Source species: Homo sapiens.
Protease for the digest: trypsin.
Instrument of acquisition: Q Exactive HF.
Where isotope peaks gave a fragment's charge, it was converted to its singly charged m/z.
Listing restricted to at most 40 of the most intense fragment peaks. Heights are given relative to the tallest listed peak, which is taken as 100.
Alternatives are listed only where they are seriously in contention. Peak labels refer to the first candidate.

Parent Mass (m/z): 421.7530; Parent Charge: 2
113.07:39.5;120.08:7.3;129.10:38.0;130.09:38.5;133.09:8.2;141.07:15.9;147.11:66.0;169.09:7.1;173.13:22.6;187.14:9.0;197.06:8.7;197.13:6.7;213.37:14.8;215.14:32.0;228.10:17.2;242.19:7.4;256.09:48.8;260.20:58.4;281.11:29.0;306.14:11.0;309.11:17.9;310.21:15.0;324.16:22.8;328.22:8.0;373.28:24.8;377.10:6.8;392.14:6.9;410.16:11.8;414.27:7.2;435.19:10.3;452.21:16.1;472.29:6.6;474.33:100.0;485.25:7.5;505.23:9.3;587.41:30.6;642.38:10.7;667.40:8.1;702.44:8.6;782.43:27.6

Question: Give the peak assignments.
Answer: y(1) +K at 147.11, y(2) +L at 260.20, y(3) +L at 373.28, y(4) +T at 474.33, y(5) +I at 587.41, y(6) +D at 702.44, b(1) +[Delta:H(2)C(2)]-N at 141.07, b(2) +D at 256.09, y(1)-H2O at 129.10, y(1)-NH3 at 130.09, y(2)-H2O at 242.19, b(4)-H2O at 452.21, a(1) at 113.07, a(2) at 228.10, internal IT-CO at 187.14, internal IT-H2O at 197.13, internal IT at 215.14, internal ITL-H2O at 310.21, internal ITL at 328.22

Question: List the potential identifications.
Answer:
#1 [Delta:H(2)C(2)]-NDITLLK [90%]

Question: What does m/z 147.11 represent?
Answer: m/z 147.11 = y(1); the last residue (K), charge 1+.

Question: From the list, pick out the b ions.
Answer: b1 and b2.

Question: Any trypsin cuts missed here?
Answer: The peptide contains none.